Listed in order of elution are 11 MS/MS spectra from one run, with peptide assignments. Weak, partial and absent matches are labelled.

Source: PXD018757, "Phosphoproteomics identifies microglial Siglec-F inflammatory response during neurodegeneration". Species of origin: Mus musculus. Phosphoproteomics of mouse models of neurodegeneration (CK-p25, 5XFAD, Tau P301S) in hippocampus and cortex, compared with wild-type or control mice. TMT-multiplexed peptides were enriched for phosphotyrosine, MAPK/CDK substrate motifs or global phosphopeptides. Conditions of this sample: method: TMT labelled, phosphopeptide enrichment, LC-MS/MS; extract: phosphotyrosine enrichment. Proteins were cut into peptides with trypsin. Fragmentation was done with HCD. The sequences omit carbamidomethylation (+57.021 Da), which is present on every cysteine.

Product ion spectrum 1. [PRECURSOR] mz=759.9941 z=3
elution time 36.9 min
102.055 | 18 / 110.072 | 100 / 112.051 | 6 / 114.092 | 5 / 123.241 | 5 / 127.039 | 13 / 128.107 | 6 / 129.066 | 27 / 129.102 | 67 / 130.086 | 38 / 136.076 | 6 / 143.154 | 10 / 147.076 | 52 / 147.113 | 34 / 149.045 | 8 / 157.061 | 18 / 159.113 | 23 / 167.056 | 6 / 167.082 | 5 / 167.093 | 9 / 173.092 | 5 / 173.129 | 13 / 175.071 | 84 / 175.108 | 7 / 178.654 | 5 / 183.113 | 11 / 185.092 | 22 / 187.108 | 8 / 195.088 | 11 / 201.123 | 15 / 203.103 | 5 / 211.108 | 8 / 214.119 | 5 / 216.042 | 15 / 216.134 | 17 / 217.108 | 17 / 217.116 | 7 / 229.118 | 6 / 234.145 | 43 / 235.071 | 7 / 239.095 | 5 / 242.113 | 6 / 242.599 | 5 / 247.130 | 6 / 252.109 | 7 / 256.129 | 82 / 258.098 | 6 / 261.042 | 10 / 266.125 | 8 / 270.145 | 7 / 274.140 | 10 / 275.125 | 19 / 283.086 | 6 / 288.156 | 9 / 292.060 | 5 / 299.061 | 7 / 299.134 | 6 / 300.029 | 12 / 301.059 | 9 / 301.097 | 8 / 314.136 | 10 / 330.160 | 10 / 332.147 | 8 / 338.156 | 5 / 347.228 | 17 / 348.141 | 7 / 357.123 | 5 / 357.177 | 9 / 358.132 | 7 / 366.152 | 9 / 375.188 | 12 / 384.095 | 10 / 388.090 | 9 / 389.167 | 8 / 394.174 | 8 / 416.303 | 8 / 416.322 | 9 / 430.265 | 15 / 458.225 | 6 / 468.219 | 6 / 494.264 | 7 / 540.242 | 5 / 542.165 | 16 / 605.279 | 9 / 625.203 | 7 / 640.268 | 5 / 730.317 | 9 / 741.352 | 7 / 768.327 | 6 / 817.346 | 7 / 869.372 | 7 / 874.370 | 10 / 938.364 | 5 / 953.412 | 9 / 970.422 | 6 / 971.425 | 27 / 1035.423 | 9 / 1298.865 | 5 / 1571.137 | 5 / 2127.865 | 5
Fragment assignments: [(147.113, "y1"), (234.145, "y2"), (347.228, "y3"), (494.264, "y4"), (938.364, "y8"), (1035.423, "y9"), (175.071, "b2"), (274.140, "b3"), (375.188, "b4"), (741.352, "b8"), (129.102, "y1-18"), (130.086, "y1-17"), (216.134, "y2-18"), (217.116, "y2-17"), (430.265, "y4-64"), (730.317, "y6-64"), (817.346, "y7-64"), (874.370, "y8-64"), (971.425, "y9-64"), (157.061, "b2-18"), (256.129, "b3-18"), (357.177, "b4-18"), (458.225, "b5-18"), (147.076, "a2"), (129.066, "internal AG"), (159.113, "internal SV-28"), (167.093, "internal GH-28"), (173.092, "internal TA"), (173.129, "internal VT-28"), (175.108, "internal TT-28"), (183.113, "internal VT-18"), (185.092, "internal TT-18"), (187.108, "internal SV"), (195.088, "internal GH"), (201.123, "internal VT"), (203.103, "internal TT"), (242.113, "internal PGS"), (247.130, "internal HH-28"), (252.109, "internal HN"), (266.125, "internal AGH"), (270.145, "internal SVT-18"), (275.125, "internal HH"), (288.156, "internal SVT"), (299.134, "internal PGSG"), (301.059, "internal GY(ph)"), (332.147, "internal GHH"), (366.152, "internal HNN"), (388.090, "internal SGY(ph)"), (389.167, "internal HHN"), (542.165, "internal PGSGY(ph)"), (110.072, "immonium H"), (136.076, "immonium Y"), (216.042, "immonium Y(ph)")]
Sequences that fit:
  SSVTTAGHHHNNPGSGY(ph)M(ox)LSK (more likely than not)
  SSVTTAGHHHNNPGS(ph)GYM(ox)LSK (less likely)
The peaks do not settle the modification site.
Taxon: Mus musculus

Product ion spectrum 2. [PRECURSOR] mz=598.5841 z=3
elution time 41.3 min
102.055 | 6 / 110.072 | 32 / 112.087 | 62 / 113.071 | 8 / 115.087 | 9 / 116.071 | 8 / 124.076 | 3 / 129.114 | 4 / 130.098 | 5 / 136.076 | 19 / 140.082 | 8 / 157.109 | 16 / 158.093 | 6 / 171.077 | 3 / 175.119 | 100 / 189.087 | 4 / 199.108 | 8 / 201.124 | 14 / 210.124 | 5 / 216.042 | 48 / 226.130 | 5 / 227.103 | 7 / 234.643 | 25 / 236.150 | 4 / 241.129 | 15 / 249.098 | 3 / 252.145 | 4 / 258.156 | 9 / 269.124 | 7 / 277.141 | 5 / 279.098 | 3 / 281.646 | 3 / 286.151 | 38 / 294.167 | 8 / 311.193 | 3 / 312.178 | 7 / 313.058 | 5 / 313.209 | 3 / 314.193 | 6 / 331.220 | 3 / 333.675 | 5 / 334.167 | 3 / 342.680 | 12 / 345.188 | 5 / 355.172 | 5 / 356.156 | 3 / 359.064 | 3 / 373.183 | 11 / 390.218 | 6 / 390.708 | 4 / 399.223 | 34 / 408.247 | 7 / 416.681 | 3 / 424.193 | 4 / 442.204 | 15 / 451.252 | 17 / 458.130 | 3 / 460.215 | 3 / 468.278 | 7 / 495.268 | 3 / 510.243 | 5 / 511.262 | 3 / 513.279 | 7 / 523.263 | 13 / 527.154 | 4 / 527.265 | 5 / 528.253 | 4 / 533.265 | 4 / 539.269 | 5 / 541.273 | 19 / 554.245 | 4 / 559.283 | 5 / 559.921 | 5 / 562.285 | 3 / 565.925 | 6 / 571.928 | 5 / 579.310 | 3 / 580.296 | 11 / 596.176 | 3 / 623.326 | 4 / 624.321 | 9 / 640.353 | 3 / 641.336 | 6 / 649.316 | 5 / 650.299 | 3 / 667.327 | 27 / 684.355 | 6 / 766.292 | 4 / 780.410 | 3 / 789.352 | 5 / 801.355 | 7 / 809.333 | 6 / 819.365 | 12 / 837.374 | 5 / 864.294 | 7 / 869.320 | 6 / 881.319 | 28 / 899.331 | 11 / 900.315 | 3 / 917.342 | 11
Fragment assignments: [(175.119, "y1"), (331.220, "y2"), (468.278, "y3"), (234.643, "y3^2"), (684.355, "y5"), (342.680, "y5^2"), (399.223, "y6^2"), (286.151, "b2"), (373.183, "b3"), (157.109, "y1-18"), (158.093, "y1-17"), (313.209, "y2-18"), (314.193, "y2-17"), (451.252, "y3-17"), (226.130, "y3-17^2"), (579.310, "y4-18"), (580.296, "y4-17"), (667.327, "y5-17"), (333.675, "y5-18^2"), (334.167, "y5-17^2"), (780.410, "y6-17"), (390.218, "y6-18^2"), (390.708, "y6-17^2"), (269.124, "b2-17"), (355.172, "b3-18"), (356.156, "b3-17"), (442.204, "b4-98"), (541.273, "b5-98"), (899.331, "b7-98"), (129.114, "a1"), (258.156, "a2"), (345.188, "a3"), (565.925, "p-98^3"), (201.124, "internal IS"), (294.167, "internal HR"), (359.064, "internal Y(ph)D"), (458.130, "internal VY(ph)D"), (510.243, "internal SEHR"), (102.055, "immonium E"), (110.072, "immonium H"), (112.087, "immonium R-17"), (136.076, "immonium Y"), (216.042, "immonium Y(ph)")]
Sequences that fit:
  RESS(ph)VY(ph)DISEHRR (highly likely)
  RESSVY(ph)DIS(ph)EHRR (less likely)
The peaks do not settle the modification site.
Chemical formula: C67H110N24O30P2 | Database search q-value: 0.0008 | Taxon: Mus musculus

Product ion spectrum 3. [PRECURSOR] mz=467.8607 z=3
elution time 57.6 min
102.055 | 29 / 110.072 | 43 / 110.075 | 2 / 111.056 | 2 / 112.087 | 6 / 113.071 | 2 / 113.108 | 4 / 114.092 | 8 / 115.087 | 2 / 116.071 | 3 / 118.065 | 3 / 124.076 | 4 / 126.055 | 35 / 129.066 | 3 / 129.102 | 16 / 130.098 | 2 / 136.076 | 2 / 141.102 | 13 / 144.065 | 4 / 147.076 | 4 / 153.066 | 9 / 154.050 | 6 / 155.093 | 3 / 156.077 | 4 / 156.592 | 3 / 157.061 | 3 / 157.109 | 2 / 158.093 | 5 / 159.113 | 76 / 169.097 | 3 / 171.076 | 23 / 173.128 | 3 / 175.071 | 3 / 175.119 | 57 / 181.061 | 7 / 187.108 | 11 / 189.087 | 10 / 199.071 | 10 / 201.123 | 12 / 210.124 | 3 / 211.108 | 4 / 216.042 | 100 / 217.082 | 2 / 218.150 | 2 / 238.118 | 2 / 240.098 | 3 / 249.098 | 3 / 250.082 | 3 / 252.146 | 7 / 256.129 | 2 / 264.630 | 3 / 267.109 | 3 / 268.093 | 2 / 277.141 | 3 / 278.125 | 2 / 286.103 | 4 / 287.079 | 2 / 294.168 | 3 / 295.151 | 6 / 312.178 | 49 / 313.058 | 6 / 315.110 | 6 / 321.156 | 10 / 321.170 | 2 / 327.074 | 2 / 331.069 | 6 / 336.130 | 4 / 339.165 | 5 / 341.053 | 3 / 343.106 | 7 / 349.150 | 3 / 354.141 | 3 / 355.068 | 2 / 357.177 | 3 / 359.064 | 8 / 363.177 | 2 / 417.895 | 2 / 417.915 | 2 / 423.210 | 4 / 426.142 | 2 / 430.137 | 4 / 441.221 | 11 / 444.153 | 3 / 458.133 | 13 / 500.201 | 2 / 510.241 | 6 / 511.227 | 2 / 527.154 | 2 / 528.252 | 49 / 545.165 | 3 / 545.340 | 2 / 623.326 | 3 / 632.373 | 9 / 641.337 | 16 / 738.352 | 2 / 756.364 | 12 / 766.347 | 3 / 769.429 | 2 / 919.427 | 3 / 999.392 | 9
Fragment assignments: [(175.119, "y1"), (312.178, "y2"), (156.592, "y2^2"), (441.221, "y3"), (528.252, "y4"), (264.630, "y4^2"), (641.337, "y5"), (321.170, "y5^2"), (756.364, "y6"), (999.392, "y7"), (500.201, "y7^2"), (217.082, "b2"), (157.109, "y1-18"), (158.093, "y1-17"), (294.168, "y2-18"), (295.151, "y2-17"), (423.210, "y3-18"), (510.241, "y4-18"), (511.227, "y4-17"), (623.326, "y5-18"), (738.352, "y6-18"), (199.071, "b2-18"), (286.103, "b3-18"), (102.055, "a1"), (189.087, "a2"), (336.130, "internal SEH-18"), (354.141, "internal SEH"), (430.137, "internal SVY(ph)"), (458.133, "internal VY(ph)D"), (545.165, "internal SVY(ph)D"), (110.072, "immonium H"), (112.087, "immonium R-17"), (136.076, "immonium Y"), (216.042, "immonium Y(ph)")]
Sequences that fit:
  ESSVY(ph)DISEHR (almost certain)
Chemical formula: C55H85N16O25P | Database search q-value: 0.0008 | Taxon: Mus musculus

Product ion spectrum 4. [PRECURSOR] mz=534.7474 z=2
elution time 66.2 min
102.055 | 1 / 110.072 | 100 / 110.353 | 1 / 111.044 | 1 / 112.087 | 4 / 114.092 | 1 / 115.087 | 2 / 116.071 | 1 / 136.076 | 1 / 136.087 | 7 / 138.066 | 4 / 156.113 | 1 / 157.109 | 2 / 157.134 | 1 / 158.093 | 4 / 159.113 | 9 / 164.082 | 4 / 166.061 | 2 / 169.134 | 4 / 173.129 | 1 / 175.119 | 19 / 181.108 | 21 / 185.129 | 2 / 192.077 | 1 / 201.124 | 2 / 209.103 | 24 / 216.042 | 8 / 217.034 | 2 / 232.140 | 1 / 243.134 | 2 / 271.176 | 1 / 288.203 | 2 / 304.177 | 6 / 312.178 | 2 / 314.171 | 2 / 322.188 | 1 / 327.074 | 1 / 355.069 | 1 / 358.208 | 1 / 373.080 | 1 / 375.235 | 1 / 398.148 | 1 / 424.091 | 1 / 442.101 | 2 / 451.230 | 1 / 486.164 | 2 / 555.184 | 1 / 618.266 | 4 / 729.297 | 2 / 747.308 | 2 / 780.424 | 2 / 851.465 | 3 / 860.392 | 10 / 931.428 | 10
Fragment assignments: [(175.119, "y1"), (288.203, "y2"), (375.235, "y3"), (618.266, "y4"), (747.308, "y5"), (860.392, "y6"), (931.428, "y7"), (209.103, "b2"), (322.188, "b3"), (451.230, "b4"), (157.109, "y1-18"), (158.093, "y1-17"), (271.176, "y2-17"), (358.208, "y3-17"), (729.297, "y5-18"), (304.177, "b3-18"), (181.108, "a2"), (157.134, "internal AL-28"), (173.129, "internal SL-28"), (185.129, "internal AL"), (201.124, "internal SL"), (243.134, "internal LE"), (314.171, "internal ALE"), (355.069, "internal EY(ph)-18"), (373.080, "internal EY(ph)"), (486.164, "internal LEY(ph)"), (102.055, "immonium E"), (110.072, "immonium H"), (112.087, "immonium R-17"), (136.076, "immonium Y"), (216.042, "immonium Y(ph)")]
Sequences that fit:
  HALEY(ph)SLR (almost certain)
Chemical formula: C44H70N13O16P | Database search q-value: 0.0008 | Taxon: Mus musculus

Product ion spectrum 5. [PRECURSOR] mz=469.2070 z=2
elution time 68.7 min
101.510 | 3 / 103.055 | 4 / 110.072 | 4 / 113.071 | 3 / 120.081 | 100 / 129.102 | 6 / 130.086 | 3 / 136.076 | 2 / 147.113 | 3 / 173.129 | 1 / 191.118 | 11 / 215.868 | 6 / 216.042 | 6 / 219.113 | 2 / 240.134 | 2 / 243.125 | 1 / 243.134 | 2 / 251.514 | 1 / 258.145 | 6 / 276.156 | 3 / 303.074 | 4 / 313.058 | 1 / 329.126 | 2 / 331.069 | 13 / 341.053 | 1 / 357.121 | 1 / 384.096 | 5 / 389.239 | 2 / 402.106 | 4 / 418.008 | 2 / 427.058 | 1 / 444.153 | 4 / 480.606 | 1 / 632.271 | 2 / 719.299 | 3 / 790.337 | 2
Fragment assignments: [(147.113, "y1"), (276.156, "y2"), (389.239, "y3"), (632.271, "y4"), (719.299, "y5"), (790.337, "y6"), (219.113, "b2"), (129.102, "y1-18"), (130.086, "y1-17"), (258.145, "y2-18"), (191.118, "a2"), (243.134, "internal IE"), (303.074, "internal SY(ph)-28"), (313.058, "internal SY(ph)-18"), (329.126, "internal Y(ph)I-28"), (331.069, "internal SY(ph)"), (357.121, "internal Y(ph)I"), (384.096, "internal ASY(ph)-18"), (402.106, "internal ASY(ph)"), (444.153, "internal SY(ph)I"), (120.081, "immonium F"), (136.076, "immonium Y"), (216.042, "immonium Y(ph)")]
Sequences that fit:
  FASY(ph)IEK (almost certain)
Chemical formula: C41H61N8O15P | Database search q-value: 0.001 | Taxon: Mus musculus

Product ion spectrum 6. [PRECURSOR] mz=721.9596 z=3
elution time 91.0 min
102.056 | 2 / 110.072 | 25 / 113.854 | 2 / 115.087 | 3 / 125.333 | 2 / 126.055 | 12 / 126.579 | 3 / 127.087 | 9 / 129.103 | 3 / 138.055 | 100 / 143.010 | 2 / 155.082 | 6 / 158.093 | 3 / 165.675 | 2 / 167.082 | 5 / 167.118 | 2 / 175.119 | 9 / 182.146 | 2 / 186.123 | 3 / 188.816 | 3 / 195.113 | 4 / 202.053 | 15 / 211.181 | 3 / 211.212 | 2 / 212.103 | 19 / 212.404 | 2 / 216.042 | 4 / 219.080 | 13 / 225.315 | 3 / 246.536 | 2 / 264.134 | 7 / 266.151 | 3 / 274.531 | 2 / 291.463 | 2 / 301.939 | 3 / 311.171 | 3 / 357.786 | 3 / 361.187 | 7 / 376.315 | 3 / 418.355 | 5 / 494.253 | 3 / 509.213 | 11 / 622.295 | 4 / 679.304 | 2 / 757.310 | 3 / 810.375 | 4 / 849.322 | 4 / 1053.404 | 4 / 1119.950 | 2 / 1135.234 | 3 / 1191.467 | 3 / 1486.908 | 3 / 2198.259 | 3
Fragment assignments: [(175.119, "y1"), (509.213, "y4"), (622.295, "y5"), (810.375, "y7"), (1053.404, "y8"), (219.080, "b2"), (158.093, "y1-17"), (155.082, "b2-64"), (110.072, "immonium H"), (216.042, "immonium Y(ph)")]
Sequences that fit:
  AM(ox)PPPS(ph)PSLHY(ph)STLSCSR (more likely than not)
  AM(ox)PPPSPS(ph)LHY(ph)STLSCSR (less likely)
The peaks do not settle the modification site.
Taxon: Mus musculus

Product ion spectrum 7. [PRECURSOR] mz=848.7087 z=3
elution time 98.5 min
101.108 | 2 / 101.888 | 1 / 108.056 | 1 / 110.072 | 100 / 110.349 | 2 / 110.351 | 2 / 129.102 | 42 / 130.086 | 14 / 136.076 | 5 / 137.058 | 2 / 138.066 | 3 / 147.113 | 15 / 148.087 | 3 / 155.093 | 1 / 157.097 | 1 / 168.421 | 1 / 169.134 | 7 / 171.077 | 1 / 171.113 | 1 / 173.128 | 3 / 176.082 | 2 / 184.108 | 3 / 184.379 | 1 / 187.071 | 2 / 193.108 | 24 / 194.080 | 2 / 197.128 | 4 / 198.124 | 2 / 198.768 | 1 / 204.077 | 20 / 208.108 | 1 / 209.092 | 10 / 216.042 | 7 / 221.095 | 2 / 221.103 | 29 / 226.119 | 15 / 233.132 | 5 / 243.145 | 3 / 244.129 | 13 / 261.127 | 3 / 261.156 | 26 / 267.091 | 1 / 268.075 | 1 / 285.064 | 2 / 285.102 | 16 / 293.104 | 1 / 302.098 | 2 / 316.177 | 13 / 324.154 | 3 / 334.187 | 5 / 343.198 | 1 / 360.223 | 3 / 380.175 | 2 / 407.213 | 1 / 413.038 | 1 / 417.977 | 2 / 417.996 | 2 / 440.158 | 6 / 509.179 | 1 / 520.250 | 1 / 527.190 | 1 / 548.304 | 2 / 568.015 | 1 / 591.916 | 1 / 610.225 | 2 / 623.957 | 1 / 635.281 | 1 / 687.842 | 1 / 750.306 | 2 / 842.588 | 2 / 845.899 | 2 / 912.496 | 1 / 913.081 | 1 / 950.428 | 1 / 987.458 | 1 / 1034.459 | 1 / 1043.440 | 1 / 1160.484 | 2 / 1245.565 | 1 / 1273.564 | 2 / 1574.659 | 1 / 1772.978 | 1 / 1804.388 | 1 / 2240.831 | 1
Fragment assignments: [(147.113, "y1"), (261.156, "y2"), (360.223, "y3"), (548.304, "y5"), (987.458, "y8"), (285.102, "b2"), (129.102, "y1-18"), (130.086, "y1-17"), (243.145, "y2-18"), (244.129, "y2-17"), (343.198, "y3-17"), (221.103, "b2-64"), (267.091, "b2-18"), (334.187, "b3-64"), (380.175, "b3-18"), (520.250, "b5-64"), (635.281, "b6-64"), (750.306, "b7-64"), (169.134, "internal PV-28"), (171.113, "internal LG"), (187.071, "internal GE"), (197.128, "internal PV"), (233.132, "internal M(ox)L-28"), (261.127, "internal M(ox)L"), (302.098, "internal GED"), (324.154, "internal PPE"), (440.158, "internal PVY(ph)"), (527.190, "internal PVY(ph)S"), (101.108, "immonium K"), (110.072, "immonium H"), (136.076, "immonium Y"), (216.042, "immonium Y(ph)")]
Sequences that fit:
  HM(ox)LGEDDYTRPPEPVY(ph)STVNK (more likely than not)
  HM(ox)LGEDDY(ph)TRPPEPVYSTVNK (less likely)
The peaks do not settle the modification site.
Taxon: Mus musculus

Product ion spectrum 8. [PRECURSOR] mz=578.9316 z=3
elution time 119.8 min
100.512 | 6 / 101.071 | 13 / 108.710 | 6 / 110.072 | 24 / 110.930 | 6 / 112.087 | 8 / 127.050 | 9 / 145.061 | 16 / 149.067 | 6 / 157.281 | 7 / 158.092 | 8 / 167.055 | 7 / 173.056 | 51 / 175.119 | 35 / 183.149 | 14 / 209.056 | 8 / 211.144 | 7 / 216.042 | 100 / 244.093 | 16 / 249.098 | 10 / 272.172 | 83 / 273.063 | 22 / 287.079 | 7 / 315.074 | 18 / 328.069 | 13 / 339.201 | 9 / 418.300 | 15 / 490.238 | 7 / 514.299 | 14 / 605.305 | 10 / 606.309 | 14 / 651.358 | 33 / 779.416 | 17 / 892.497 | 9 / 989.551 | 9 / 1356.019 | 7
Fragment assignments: [(175.119, "y1"), (272.172, "y2"), (514.299, "y4"), (651.358, "y5"), (779.416, "y6"), (892.497, "y7"), (989.551, "y8"), (173.056, "b2"), (244.093, "b3"), (158.092, "y1-17"), (145.061, "a2"), (183.149, "internal PL-28"), (211.144, "internal PL"), (339.201, "internal PLQ"), (101.071, "immonium Q"), (110.072, "immonium H"), (112.087, "immonium R-17")]
Sequences that fit:
  DGAYATS(ph)PLQHLEPR (about even)
  DGAY(ph)ATSPLQHLEPR (less likely)
  DGAYAT(ph)SPLQHLEPR (less likely)
The peaks do not settle the modification site.
Taxon: Mus musculus

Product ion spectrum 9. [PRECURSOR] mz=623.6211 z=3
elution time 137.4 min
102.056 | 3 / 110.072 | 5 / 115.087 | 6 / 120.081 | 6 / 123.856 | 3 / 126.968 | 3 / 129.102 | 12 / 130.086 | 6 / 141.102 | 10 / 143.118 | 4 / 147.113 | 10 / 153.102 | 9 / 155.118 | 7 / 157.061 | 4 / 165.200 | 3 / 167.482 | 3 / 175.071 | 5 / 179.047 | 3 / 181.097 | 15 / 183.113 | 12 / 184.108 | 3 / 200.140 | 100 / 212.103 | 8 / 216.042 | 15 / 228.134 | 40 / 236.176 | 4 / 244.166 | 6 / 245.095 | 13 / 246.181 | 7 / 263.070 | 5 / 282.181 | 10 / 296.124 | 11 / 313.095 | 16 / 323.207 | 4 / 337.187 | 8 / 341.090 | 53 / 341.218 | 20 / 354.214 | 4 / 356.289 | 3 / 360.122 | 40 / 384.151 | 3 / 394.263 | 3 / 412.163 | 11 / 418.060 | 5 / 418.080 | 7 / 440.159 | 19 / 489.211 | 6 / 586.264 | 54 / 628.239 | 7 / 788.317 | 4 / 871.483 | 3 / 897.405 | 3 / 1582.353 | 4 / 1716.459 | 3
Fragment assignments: [(147.113, "y1"), (246.181, "y2"), (489.211, "y3"), (586.264, "y4"), (788.317, "y6"), (228.134, "b2"), (341.218, "b3"), (129.102, "y1-18"), (130.086, "y1-17"), (323.207, "b3-18"), (200.140, "a2"), (360.122, "internal PM(ox)D"), (384.151, "internal DPNG"), (440.159, "internal PY(ph)V"), (628.239, "internal PM(ox)DPNG"), (216.042, "immonium Y(ph)")]
Sequences that fit:
  NLIPM(ox)DPNGLSDPY(ph)VK (highly likely)
Chemical formula: C79H126N19O29PS | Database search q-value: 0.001

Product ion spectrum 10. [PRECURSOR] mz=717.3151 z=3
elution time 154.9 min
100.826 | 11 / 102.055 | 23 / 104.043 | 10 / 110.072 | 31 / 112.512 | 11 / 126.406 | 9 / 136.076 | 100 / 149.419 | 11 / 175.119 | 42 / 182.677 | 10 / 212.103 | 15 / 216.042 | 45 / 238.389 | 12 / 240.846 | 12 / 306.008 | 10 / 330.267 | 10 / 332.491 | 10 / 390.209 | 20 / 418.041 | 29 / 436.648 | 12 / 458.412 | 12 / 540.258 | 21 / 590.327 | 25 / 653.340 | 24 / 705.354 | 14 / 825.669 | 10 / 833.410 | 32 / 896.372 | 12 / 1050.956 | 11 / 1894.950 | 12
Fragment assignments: [(175.119, "y1"), (390.209, "y3"), (590.327, "y5"), (705.354, "y6"), (833.410, "y8"), (540.258, "b5"), (653.340, "b6"), (896.372, "b7"), (102.055, "immonium E"), (110.072, "immonium H"), (136.076, "immonium Y"), (216.042, "immonium Y(ph)")]
Sequences that fit:
  HSFPALY(ph)YEEGADSLSQR (highly likely)
Chemical formula: C92H133N24O34P | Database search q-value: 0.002 | Taxon: Mus musculus

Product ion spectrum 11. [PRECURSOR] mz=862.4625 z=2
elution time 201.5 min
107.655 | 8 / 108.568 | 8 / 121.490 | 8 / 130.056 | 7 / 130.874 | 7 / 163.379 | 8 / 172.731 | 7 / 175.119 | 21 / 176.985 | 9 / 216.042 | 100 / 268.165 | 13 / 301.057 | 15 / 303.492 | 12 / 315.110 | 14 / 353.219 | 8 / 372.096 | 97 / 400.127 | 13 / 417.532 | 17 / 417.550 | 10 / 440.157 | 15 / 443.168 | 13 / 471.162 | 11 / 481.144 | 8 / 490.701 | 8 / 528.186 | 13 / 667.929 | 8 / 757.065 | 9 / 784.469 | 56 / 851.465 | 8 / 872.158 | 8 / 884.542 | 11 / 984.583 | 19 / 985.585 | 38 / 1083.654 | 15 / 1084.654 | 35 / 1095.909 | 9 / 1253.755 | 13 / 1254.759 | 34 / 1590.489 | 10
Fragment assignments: [(175.119, "y1"), (784.469, "y8"), (984.583, "y10"), (1083.654, "y11"), (1253.755, "y13"), (372.096, "b3"), (471.162, "b4"), (528.186, "b5"), (443.168, "a4"), (268.165, "internal PVA"), (400.127, "internal GY(ph)V"), (216.042, "immonium Y(ph)")]
Sequences that fit:
  AGY(ph)VGLVTVPVATLAGR (highly likely)
Chemical formula: C75H127N20O24P | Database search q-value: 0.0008 | Taxon: Mus musculus